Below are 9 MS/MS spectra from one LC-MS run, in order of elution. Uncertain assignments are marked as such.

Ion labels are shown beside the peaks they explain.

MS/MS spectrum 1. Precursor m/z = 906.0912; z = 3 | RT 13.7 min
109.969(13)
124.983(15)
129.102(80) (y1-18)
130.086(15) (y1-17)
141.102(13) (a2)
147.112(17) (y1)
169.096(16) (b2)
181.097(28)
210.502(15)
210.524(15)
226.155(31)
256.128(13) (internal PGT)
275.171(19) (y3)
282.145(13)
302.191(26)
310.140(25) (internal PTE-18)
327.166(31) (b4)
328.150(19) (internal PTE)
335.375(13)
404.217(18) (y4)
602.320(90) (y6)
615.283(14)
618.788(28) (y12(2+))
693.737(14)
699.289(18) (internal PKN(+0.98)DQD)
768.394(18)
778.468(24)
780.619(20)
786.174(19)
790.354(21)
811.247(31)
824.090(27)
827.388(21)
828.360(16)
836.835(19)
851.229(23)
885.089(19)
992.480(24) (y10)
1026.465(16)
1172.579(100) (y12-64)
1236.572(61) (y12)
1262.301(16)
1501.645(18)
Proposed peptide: APGTPKN(+0.98)DQDKPTEPM(+15.99)STTTPTEGAK
ID confidence: more likely than not
Also possible: APGTPKNDQ(+0.98)DKPTEPM(+15.99)STTTPTEGAK, less likely; APGTPKNDQDKPTEPM(+15.99)STTTPTEGAK via the M+1 peak, less likely
The extra dalton could be deamidation or an isotope peak.
Precursor neutral mass: 2715.252 Da

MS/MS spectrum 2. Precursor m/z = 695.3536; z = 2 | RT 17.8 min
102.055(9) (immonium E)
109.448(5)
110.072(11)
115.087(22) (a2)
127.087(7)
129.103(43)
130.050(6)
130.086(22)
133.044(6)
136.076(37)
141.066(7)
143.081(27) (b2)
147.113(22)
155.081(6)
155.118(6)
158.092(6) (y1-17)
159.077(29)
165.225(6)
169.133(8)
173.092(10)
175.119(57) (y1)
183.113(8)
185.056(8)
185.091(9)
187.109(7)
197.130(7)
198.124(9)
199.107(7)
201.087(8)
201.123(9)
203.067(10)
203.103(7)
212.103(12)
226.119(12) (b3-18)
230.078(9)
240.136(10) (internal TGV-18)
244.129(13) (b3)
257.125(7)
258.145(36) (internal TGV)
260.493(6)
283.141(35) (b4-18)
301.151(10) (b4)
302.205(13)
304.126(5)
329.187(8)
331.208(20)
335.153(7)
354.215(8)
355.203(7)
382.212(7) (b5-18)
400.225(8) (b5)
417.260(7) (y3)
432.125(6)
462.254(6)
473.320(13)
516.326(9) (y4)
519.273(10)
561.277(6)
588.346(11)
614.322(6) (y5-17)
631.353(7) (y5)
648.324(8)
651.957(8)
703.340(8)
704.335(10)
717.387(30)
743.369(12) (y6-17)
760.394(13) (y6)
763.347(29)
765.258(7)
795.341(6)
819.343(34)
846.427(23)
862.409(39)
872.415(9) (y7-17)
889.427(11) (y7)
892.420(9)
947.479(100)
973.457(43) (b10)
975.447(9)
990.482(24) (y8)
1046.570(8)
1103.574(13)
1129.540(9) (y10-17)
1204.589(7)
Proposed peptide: AATGVTEEDVAK(+43.01)R
ID confidence: highly likely
Modifications: carbamylation on K12
Elemental formula: C56H96N18O23
Precursor error: +2.2 ppm
Precursor neutral mass: 1388.693 Da
Stretches of unproven order: A11-K12

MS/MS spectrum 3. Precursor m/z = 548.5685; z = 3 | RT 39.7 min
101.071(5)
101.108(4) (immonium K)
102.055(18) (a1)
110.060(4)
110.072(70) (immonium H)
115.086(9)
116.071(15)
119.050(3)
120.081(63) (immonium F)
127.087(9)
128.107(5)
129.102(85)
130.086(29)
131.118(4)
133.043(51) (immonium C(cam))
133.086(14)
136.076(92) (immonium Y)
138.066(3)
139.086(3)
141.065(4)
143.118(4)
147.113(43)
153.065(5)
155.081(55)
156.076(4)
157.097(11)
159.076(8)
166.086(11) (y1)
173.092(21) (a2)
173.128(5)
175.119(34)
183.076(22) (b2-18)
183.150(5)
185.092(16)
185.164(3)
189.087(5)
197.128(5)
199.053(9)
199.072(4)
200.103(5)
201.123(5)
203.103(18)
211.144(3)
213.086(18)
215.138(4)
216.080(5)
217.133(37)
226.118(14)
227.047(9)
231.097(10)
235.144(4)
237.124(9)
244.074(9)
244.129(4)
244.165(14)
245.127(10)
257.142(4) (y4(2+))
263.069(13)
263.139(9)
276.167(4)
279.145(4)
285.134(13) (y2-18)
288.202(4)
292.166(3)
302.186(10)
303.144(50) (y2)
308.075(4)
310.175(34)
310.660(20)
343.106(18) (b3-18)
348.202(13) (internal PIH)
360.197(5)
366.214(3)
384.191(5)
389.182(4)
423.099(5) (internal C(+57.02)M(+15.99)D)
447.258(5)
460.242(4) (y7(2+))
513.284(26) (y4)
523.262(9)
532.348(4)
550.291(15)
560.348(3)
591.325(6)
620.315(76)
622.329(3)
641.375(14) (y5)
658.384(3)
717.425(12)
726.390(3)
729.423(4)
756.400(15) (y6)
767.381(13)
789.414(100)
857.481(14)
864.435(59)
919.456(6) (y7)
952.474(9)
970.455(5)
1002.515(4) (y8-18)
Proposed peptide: EAC(+57.02)M(+15.99)DTYDKPIHF via the M+1 peak
ID confidence: highly likely
Modifications: carbamidomethylation on C3 and oxidation on M4
Elemental formula: C71H103N17O24S2
Precursor neutral mass: 1642.684 Da (M+1 peak)
Stretches of unproven order: E1-T6, P10-I11

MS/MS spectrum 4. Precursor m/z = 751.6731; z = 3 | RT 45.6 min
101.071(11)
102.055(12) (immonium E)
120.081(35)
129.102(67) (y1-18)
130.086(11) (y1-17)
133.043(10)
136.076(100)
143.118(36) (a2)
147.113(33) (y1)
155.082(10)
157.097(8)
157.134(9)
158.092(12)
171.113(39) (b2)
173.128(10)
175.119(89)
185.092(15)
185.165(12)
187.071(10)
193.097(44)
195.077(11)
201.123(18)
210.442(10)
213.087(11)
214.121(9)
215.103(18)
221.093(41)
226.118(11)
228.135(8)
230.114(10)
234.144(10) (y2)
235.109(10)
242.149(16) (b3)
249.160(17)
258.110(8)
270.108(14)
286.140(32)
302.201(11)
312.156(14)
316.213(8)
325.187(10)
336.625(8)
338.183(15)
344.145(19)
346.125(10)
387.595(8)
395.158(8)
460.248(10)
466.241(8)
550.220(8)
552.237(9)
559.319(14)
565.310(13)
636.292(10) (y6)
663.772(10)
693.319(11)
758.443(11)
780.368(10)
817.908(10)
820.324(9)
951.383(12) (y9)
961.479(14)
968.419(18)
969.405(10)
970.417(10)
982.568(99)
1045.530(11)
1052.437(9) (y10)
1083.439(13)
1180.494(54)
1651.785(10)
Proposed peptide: AVADALSEVNETTEADGSEESK via the M+1 peak
ID confidence: highly likely
Modifications: none
Elemental formula: C90H146N24O43
Precursor neutral mass: 2251.997 Da (M+1 peak)
Stretches of unproven order: A1-V2, D4-T12, E14-D16, G17-E20

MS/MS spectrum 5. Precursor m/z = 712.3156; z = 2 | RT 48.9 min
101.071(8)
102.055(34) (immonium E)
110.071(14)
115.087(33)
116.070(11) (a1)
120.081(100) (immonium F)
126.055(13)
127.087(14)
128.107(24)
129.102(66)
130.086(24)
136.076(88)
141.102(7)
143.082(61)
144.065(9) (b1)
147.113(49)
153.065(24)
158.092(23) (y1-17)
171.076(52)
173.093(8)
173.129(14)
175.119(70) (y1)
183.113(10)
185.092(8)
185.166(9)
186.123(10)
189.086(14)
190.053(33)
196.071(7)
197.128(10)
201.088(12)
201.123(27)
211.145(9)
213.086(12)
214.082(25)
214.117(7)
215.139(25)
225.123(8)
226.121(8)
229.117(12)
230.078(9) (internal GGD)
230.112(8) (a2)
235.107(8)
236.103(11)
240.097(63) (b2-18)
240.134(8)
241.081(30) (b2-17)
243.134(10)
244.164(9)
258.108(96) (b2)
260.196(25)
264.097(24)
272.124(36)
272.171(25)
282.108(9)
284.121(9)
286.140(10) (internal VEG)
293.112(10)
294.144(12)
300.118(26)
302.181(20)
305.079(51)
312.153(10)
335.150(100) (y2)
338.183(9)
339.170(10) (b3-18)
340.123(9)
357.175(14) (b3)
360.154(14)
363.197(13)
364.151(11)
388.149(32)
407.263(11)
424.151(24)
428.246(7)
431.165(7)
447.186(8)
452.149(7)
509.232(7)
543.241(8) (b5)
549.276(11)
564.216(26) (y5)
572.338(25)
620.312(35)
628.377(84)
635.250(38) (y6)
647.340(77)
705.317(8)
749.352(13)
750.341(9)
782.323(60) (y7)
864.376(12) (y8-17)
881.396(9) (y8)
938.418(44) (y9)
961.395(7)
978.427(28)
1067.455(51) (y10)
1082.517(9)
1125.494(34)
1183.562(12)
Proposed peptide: (+42.01)-TNVEGVFAGGDC(+57.02)R
ID confidence: highly likely
Modifications: acetylation on the N-terminus and carbamidomethylation on C12
Elemental formula: C58H90N18O22S
Precursor error: -2.2 ppm
Precursor neutral mass: 1422.617 Da
Stretches of unproven order: G9-D11

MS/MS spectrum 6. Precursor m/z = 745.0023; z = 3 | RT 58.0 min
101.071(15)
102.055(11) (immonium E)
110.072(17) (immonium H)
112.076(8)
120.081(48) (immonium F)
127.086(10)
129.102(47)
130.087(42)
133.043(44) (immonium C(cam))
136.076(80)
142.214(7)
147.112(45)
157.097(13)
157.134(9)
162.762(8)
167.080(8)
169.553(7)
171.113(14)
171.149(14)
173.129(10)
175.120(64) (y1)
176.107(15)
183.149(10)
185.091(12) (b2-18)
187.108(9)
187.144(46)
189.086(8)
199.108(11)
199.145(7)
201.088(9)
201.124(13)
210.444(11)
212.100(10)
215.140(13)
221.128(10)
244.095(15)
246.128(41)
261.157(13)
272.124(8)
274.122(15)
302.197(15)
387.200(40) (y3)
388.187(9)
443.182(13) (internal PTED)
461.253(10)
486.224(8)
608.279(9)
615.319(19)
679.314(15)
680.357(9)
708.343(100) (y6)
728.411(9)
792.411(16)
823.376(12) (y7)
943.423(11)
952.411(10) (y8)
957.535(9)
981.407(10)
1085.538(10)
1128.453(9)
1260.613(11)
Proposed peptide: TTC(+57.02)LFTPTEDLEDPSHPDR via the M+2 peak
ID confidence: more likely than not
Precursor neutral mass: 2231.985 Da (M+2 peak)

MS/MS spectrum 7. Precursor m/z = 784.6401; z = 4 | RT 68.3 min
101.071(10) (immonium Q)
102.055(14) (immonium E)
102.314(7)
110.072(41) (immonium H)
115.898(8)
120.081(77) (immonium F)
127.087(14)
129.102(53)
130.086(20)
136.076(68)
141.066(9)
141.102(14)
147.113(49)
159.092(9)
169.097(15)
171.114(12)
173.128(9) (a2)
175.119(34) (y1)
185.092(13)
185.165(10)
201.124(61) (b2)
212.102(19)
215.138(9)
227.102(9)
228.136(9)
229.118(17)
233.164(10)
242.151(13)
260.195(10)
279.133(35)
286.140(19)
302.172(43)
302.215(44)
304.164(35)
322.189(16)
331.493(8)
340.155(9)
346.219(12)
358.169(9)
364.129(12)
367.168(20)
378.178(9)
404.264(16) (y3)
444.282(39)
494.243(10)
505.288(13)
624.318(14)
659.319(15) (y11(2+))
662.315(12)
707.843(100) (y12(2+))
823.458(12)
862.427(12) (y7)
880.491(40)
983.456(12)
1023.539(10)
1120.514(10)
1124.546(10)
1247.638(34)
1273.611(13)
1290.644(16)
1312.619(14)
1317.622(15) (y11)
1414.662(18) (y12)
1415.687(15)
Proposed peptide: LSGDNQLHFVEAPALQPPETQIDDDTKR via the M+1 peak
ID confidence: less likely
Also possible: LSGDN(+0.98)QLHFVEAPALQPPETQIDDDTKR, less likely; LSGDNQ(+0.98)LHFVEAPALQPPETQIDDDTKR, less likely
The extra dalton could be deamidation or an isotope peak.
Precursor neutral mass: 3134.531 Da (M+1 peak)

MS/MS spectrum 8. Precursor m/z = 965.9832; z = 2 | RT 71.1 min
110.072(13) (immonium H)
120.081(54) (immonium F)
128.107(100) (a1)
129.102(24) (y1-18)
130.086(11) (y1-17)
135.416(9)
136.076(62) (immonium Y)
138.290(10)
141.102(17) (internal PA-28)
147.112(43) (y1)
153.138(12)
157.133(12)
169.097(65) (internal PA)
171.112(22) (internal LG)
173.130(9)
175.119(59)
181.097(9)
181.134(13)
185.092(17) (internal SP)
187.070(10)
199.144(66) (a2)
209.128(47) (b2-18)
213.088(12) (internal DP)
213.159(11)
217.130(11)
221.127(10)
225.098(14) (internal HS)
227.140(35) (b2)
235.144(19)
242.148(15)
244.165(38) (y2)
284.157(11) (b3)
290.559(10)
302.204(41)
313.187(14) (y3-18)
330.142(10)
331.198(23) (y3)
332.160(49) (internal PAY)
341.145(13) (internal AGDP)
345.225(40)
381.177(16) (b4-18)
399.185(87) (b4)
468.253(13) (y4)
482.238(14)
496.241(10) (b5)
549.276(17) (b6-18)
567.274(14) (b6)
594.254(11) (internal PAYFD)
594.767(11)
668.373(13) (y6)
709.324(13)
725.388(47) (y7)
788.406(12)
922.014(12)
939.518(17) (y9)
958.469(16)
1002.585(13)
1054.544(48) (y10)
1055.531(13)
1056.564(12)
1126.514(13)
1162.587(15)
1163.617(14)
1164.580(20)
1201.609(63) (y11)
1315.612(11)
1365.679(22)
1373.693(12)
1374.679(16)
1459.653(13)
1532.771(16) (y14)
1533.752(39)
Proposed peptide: (+42.01)-LAGDPAYFDTLGTVHSPK
ID confidence: highly likely
Modifications: acetylation on the N-terminus
Elemental formula: C88H131N21O28
Precursor error: +2.4 ppm
Precursor neutral mass: 1929.952 Da
Stretches of unproven order: L1-A2, T10-L11, T13-V14

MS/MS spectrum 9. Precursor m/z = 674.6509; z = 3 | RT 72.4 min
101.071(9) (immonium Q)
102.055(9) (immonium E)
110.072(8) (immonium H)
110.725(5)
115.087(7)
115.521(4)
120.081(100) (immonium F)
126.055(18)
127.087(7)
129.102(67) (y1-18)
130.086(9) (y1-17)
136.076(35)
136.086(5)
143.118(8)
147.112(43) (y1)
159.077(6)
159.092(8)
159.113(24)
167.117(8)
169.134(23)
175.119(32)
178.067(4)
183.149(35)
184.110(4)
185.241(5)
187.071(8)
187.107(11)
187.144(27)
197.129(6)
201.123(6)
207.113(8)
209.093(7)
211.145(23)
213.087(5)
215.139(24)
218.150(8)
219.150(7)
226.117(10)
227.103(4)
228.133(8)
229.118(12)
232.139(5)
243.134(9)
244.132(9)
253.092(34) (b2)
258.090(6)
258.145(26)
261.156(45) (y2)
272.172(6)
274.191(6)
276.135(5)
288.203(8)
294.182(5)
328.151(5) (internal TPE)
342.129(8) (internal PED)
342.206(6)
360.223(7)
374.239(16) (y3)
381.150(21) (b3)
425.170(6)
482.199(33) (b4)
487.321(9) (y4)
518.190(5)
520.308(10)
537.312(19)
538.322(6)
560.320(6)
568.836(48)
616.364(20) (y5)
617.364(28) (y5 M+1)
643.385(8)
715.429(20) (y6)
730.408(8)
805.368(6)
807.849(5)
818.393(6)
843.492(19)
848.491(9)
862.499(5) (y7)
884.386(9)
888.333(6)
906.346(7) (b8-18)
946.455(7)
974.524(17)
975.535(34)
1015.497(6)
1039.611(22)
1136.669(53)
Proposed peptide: DHQTPEDTM(+15.99)SFVELLNK via the M+2 peak
ID confidence: almost certain
Modifications: oxidation on M9
Elemental formula: C86H134N22O32S
Precursor neutral mass: 2020.931 Da (M+2 peak)
Stretches of unproven order: D1-H2, P5-S10

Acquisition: Species: Phaeodactylum tricornutum. Sample details: strain: Pt1 CCMP2561; material: cells; time: 7 days. Cleavage enzyme: trypsin. Recorded with HCD fragmentation (instrument: Q Exactive HF).